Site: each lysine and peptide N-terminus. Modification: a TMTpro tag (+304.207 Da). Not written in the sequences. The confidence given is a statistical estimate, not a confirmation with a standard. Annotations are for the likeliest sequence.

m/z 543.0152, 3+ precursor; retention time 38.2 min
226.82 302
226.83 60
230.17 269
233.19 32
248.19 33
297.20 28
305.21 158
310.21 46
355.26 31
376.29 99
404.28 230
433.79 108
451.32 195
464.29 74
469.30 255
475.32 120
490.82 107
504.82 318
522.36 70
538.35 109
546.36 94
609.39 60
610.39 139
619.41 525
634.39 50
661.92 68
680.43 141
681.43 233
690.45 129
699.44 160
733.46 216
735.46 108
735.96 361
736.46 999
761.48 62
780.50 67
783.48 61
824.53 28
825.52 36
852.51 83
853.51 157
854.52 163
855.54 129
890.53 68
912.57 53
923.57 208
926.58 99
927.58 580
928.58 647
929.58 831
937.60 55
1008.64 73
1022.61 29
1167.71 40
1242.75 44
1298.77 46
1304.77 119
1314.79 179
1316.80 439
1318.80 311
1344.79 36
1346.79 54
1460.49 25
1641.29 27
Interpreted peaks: {"451.32": "y1", "522.36": "y2", "619.41": "y3", "310.21": "y3 2+", "690.45": "y4", "761.48": "y5", "890.53": "y6", "433.79": "b2 2+", "937.60": "b3", "469.30": "b3 2+", "1008.64": "b4", "504.82": "b4 2+", "305.21": "tag ion"}
Possible peptides:
1) KEAAPAK (0.99)
PTMs: only the fixed ones
Molecular formula: C55[13C]21H130N12[15N]6O19
Share of listed intensity explained: 19%
Bond coverage: 6 of 6
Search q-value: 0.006
Measured neutral mass: 1626.024 Da
Stretches of unproven order: none

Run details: Digest: trypsin. The mass spectrometer used for acquisition was Orbitrap Fusion Lumos.